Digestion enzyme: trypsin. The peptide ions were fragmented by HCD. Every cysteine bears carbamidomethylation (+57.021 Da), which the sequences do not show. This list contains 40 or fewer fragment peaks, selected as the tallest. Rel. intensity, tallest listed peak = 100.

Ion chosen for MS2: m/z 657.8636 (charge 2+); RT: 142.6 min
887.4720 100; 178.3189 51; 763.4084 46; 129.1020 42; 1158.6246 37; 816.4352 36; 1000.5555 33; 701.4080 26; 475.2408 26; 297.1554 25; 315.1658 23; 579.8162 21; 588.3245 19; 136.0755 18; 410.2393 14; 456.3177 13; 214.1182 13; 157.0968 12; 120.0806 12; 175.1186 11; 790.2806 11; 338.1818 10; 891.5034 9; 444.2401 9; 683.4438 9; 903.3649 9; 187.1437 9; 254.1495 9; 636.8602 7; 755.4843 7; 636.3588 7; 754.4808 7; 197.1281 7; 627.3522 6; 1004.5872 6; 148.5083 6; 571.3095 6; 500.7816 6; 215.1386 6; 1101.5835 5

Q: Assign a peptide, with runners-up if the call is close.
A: [Carbamyl]-IGTIADLIHYR
Conf.: 85%

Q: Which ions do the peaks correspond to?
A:
- 175.1186: y(1)
- 338.1818: y(2)
- 475.2408: y(3)
- 588.3245: y(4)
- 701.4080: y(5)
- 816.4352: y(6)
- 887.4720: y(7)
- 444.2401: y(7)^2
- 1000.5555: y(8)
- 500.7816: y(8)^2
- 1158.6246: y(10)
- 579.8162: y(10)^2
- 157.0968: b(1)
- 214.1182: b(2)
- 315.1658: b(3)
- 297.1554: b(3)-H2O
- 410.2393: b(4)-H2O
- 129.1020: a(1)
- 187.1437: internal TI-CO
- 197.1281: internal TI-H2O
- 215.1386: internal TI
- 136.0755: imm Y

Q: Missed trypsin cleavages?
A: It has none.

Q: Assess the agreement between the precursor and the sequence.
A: Calculation gives m/z 657.8619, hence an error of +2.6 ppm.

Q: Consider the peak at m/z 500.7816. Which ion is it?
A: m/z 500.7816 = y(8)^2; the last 8 residues (IADLIHYR), charge 2+.

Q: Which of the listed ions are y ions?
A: y1, y2, y3, y4, y5, y6, y7, y8 and y10.